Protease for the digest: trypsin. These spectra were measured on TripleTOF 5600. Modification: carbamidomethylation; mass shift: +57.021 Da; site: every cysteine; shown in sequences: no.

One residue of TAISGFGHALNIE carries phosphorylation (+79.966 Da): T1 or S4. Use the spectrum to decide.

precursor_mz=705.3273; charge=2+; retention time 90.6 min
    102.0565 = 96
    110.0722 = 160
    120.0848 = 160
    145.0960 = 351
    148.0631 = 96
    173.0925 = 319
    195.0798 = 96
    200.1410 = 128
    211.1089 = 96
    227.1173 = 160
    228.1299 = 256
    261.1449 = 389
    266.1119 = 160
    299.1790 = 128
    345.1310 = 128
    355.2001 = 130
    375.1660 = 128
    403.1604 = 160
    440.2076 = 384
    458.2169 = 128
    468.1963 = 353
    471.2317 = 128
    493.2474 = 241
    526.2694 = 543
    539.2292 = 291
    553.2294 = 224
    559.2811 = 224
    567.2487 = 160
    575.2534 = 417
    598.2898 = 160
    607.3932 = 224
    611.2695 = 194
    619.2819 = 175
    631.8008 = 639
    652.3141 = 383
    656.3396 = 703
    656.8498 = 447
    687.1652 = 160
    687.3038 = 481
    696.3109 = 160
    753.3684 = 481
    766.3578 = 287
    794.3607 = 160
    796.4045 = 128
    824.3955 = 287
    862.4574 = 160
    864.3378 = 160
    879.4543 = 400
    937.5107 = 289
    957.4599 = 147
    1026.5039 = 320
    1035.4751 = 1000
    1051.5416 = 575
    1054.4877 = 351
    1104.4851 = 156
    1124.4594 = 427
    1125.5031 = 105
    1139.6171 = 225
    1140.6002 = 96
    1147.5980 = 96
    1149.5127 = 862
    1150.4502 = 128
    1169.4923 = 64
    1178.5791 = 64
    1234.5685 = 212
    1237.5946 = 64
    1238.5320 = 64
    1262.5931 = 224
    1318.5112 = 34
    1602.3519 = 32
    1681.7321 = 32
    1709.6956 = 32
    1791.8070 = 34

There is a fit between b2 at 173.0925, y11++ at 619.2819 and y10 at 1124.4594 and S4, and none between b2 at 173.0925, y11++ at 619.2819 and y10 at 1124.4594 and T1. The modification is assigned to S4: TAIS(ph)GFGHALNIE.

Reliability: 99%
Peak identities:
1035.48	b10
1149.51	b11
656.34	prec-H3PO4++
631.80	b12++
1051.54	b11-H3PO4
526.27	b11-H3PO4++
753.37	b8-H3PO4
1124.46	y10
575.25	b11++
261.14	y2
145.10	a2
1026.50	y10-H3PO4
173.09	b2
824.40	b9-H3PO4
559.28	b6-H3PO4
1262.59	b12
619.28	y11++
696.31	prec-H2O++
110.07	imm H
957.46	y9
355.20	b4-H3PO4
102.06	imm E
148.06	y1